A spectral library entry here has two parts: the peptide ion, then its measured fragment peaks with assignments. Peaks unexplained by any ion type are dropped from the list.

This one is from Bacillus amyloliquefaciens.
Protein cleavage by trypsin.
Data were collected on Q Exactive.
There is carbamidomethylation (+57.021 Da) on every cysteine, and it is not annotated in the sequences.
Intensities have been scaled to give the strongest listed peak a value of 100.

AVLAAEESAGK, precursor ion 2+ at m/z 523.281
  Mz 143.118 Int 100 (a2)
  Mz 762.356 Int 82 (y8)
  Mz 171.113 Int 64 (b2)
  Mz 691.324 Int 54 (y7)
  Mz 129.102 Int 43 (y1-H2O)
  Mz 875.437 Int 41 (y9)
  Mz 147.113 Int 41 (y1)
  Mz 187.108 Int 18 (y2-NH3)
  Mz 491.249 Int 14 (y5)
  Mz 157.134 Int 14 (int(LA-CO))
  Mz 620.290 Int 13 (y6)
  Mz 284.196 Int 13 (b3)
  Mz 185.128 Int 11 (int(LA))
  Mz 204.135 Int 10 (y2)
How sure: very strong

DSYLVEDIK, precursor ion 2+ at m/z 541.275
  Mz 136.076 Int 100 (immonium Y)
  Mz 260.198 Int 24 (y2)
  Mz 603.340 Int 22 (y5)
  Mz 716.421 Int 20 (y6)
  Mz 147.113 Int 18 (y1)
  Mz 129.102 Int 12 (y1-H2O)
  Mz 249.159 Int 12 (int(YL-CO))
  Mz 348.120 Int 12 (b3-H2O)
  Mz 344.146 Int 12 (int(VED))
  Mz 175.071 Int 10 (a2)
  Mz 504.268 Int 7 (y4)
  Mz 277.156 Int 6 (int(YL))
  Mz 203.066 Int 5 (b2)
  Mz 879.477 Int 5 (y7)
  Mz 130.086 Int 4 (y1-NH3)
  Mz 375.225 Int 4 (y3)
How sure: very strong

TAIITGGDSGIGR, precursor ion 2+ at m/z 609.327
  Mz 819.394 Int 100 (y9)
  Mz 932.475 Int 59 (y10)
  Mz 286.177 Int 57 (b3)
  Mz 173.092 Int 57 (b2)
  Mz 718.338 Int 49 (y8)
  Mz 489.276 Int 43 (y5)
  Mz 215.139 Int 26 (int(IT))
  Mz 145.097 Int 11 (a2)
  Mz 187.144 Int 10 (int(IT-CO))
  Mz 175.118 Int 9 (y1)
  Mz 185.128 Int 8 (int(AI))
  Mz 158.093 Int 6 (y1-NH3)
  Mz 157.133 Int 6 (int(AI-CO))
How sure: strong
Could also be: TALITGGDSGIGR (very weak)

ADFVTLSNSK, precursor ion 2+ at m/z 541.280
  Mz 120.081 Int 100 (immonium F)
  Mz 649.352 Int 53 (y6)
  Mz 435.220 Int 20 (y4)
  Mz 334.139 Int 15 (b3)
  Mz 187.071 Int 12 (b2)
  Mz 748.419 Int 11 (y7)
  Mz 234.144 Int 6 (y2)
  Mz 548.303 Int 5 (y5)
  Mz 129.102 Int 5 (y1-H2O)
  Mz 159.076 Int 5 (a2)
  Mz 895.488 Int 4 (y8)
  Mz 418.189 Int 4 (y4-NH3)
  Mz 348.190 Int 4 (y3)
  Mz 1010.507 Int 4 (y9)
  Mz 215.138 Int 3 (int(TL))
  Mz 197.129 Int 3 (int(TL-H2O))
How sure: very strong

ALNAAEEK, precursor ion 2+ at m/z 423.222
  Mz 157.134 Int 100 (a2)
  Mz 661.315 Int 58 (y6)
  Mz 476.235 Int 22 (y4)
  Mz 276.155 Int 22 (y2)
  Mz 185.129 Int 21 (b2)
  Mz 547.273 Int 20 (y5)
  Mz 387.188 Int 19 (y3-H2O)
  Mz 644.288 Int 17 (y6-NH3)
  Mz 258.145 Int 17 (y2-H2O)
  Mz 129.102 Int 15 (y1-H2O)
  Mz 186.087 Int 15 (int(NA))
  Mz 257.125 Int 12 (int(NAA))
  Mz 147.113 Int 12 (y1)
  Mz 386.167 Int 11 (int(NAAE))
  Mz 405.198 Int 10 (y3)
  Mz 130.086 Int 7 (y1-NH3)
  Mz 201.087 Int 7 (int(AE))
  Mz 158.092 Int 6 (int(NA-CO))
  Mz 299.171 Int 6 (b3)
  Mz 774.396 Int 5 (y7)
  Mz 228.135 Int 4 (int(LN))
  Mz 259.092 Int 4 (int(EE))
  Mz 330.130 Int 4 (int(AEE))
  Mz 143.082 Int 4 (int(AA))
  Mz 272.125 Int 3 (int(AAE))
  Mz 102.055 Int 3 (immonium E)
  Mz 173.093 Int 3 (int(AE-CO))
  Mz 401.165 Int 3 (int(AAEE))
  Mz 643.305 Int 2 (y6-H2O)
  Mz 757.372 Int 1 (y7-NH3)
  Mz 458.226 Int 1 (y4-H2O)
  Mz 241.082 Int 1 (int(EE-H2O))
How sure: very strong